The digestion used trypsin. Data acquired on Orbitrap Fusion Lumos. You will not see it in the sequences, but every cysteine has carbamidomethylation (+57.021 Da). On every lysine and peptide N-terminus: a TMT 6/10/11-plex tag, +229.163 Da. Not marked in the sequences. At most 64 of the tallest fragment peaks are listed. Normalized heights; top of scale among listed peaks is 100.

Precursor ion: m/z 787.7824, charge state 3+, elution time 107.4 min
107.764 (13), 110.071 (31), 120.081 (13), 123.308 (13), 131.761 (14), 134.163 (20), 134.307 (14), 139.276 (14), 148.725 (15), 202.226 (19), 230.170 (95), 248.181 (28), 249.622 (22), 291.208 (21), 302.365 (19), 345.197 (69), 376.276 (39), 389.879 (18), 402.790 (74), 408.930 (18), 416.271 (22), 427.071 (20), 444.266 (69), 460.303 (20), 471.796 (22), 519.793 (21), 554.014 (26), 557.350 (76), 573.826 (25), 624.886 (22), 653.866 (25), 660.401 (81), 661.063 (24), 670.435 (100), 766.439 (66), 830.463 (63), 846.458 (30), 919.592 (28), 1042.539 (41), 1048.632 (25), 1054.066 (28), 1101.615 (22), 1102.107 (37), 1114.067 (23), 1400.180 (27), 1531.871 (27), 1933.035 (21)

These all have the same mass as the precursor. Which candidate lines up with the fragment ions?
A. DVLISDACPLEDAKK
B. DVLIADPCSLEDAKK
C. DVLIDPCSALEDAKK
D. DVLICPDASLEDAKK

Option D: DVLICPDASLEDAKK.

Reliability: 0.99
Peak assignments: 230.170 tag ion, 345.197 b1, 376.276 y1, 402.790 y3++, 416.271 a2, 444.266 b2, 460.303 y4++, 557.350 b3, 624.886 y7++, 660.401 y8++, 670.435 b4, 766.439 y10++, 830.463 b5, 846.458 y11++, 919.592 y4, 1042.539 b7, 1048.632 y5, 1531.871 y10